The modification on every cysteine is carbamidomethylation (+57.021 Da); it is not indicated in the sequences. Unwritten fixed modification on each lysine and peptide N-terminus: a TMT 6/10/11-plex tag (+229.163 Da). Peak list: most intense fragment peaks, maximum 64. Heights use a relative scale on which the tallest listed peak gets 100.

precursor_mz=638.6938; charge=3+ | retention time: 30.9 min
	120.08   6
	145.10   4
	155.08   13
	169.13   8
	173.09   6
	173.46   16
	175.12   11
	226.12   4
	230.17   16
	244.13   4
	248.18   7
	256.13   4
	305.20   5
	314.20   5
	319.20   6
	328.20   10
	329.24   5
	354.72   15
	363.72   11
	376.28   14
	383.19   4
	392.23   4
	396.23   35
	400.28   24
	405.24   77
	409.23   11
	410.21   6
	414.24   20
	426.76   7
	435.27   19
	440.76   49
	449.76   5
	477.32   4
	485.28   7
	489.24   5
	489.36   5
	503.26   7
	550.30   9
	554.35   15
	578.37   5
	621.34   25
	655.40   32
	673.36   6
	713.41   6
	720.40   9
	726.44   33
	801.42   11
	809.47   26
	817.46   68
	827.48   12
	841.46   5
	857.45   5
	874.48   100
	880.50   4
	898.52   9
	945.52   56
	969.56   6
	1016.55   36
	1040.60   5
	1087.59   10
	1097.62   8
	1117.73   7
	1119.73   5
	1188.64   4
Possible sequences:
* VAPGTATAAAGPVADLFR	99%
Calculated mass: 1913.0574 Da; Backbone bonds with an ion: 15 of 17; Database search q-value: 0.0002; Protein: RalBP1-associated Eps domain-containing protein 2 (REPS2, Q8NFH8); Location: 63-80; Organism: Homo sapiens; Order not shown by the fragments: P3-G4, L16-F17
Assigned peaks: y8 (874.48), y7 (817.46), y9 (945.52), y10 (1016.55), b6 (726.44), b5 (655.40), b7-H2O (809.47), y5 (621.34), b2 (400.28), y3 (435.27), intact tag (230.17), b4 (554.35), PG internal (155.08), b7 (827.48), y7^2 (409.23), y1 (175.12), y11 (1087.59), y6 (720.40), y4 (550.30), b8 (898.52), b11 (1097.62), imm. F (120.08), TA internal (173.09), b9 (969.56), b1 (329.24), b10 (1040.60), y8-NH3 (857.45), PGT internal (256.13), TA-CO internal (145.10), ATA internal (244.13), y12 (1188.64), PVAD internal (383.19), APG internal (226.12)

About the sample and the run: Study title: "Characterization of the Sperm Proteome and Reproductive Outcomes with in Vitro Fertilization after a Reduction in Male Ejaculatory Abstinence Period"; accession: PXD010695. Material from Homo sapiens was analysed. Sample conditions: material: sperm from semen; clinical group: normal. Proteolysis: trypsin. The fragmentation method was HCD, and the measurements were made on Orbitrap Fusion.